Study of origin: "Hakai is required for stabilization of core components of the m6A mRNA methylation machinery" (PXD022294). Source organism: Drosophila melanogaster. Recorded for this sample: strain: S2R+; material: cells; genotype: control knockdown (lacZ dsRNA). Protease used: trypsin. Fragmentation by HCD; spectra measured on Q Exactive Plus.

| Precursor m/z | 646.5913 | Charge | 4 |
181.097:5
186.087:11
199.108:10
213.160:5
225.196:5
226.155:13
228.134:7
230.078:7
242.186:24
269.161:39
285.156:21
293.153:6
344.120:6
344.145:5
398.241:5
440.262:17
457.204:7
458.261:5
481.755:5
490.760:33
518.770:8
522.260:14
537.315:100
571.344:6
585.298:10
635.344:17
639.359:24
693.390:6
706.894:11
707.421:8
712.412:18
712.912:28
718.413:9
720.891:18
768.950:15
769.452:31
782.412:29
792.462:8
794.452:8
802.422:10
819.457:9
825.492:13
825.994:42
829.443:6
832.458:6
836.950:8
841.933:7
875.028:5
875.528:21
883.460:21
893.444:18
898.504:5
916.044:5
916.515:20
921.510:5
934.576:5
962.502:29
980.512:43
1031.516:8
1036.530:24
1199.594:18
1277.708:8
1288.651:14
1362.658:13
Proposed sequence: LKPKPEIQVEDYYPTFLDM[Oxidation]LK
How sure: 90%
Modifications: oxidation on M19
Theoretical neutral mass: 2582.3342 Da
Error: +0.7 ppm
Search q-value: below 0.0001
Protein match: Paired amphipathic helix protein Sin3a (Sin3A, A0A0B4K765)
Assignments: 242.186 is b2, 344.145 is int VED, 458.261 is y4-CH4SO, 481.755 is y8-H2O++, 490.760 is y8++, 522.260 is y4, 571.344 is y5-CH4SO, 635.344 is y5, 639.359 is b11++, 693.390 is int PKPEIQ, 718.413 is y6-CH4SO, 720.891 is b12++, 782.412 is y6, 802.422 is b13++, 819.457 is y7-CH4SO, 883.460 is y7, 916.515 is y8-CH4SO, 934.576 is b8, 962.502 is y8-H2O, 980.512 is y8, 1277.708 is b11